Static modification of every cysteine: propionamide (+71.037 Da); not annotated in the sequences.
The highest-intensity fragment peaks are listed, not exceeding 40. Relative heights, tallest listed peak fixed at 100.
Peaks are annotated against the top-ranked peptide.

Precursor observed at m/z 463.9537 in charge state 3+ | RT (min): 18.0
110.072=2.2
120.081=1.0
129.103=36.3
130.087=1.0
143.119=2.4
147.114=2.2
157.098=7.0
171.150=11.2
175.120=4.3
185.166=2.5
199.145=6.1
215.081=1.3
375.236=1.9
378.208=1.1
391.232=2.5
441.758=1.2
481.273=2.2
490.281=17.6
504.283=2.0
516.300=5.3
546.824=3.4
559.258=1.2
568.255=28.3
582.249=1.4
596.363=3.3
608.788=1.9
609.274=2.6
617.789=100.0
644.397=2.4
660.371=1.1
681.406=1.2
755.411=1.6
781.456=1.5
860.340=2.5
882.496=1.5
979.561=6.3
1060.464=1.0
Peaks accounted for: {"175.120": "y1 +R", "516.300": "y4 +PMI", "644.397": "y5 +K", "781.456": "y6 +H", "391.232": "y6 2+", "882.496": "y7 +T", "441.758": "y7 2+", "979.561": "y8 +P", "490.281": "y8 2+", "546.824": "y9 2+ +I", "596.363": "y10 2+ +V", "199.145": "b2 +VV", "481.273": "y8-H2O 2+", "171.150": "a2", "110.072": "H immonium"}
Rank 1: VVVIPTHKPMIR
How sure: 99%
Modified residues: none | Molecular formula: C64H112N18O14S | Calculated mass: 1388.8326 Da | Share of listed intensity explained: 26% | Neutral mass: 1388.839 Da | Termini: one end was not made by the enzyme

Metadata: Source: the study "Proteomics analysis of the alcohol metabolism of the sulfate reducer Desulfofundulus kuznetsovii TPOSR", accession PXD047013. Organism: Desulfofundulus sp. TPOSR. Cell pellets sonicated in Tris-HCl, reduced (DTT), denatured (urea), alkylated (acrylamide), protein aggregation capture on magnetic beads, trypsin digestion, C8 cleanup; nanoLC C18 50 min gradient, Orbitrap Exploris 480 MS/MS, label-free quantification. The sample: strain: TPOSR (DSM 110707); genome: GCF_011393055.1; material: cells; treatment: lactate (20 mM) as electron donor; time: mid-exponential phase. Cleaved with trypsin. Setup: Orbitrap Exploris 480, HCD.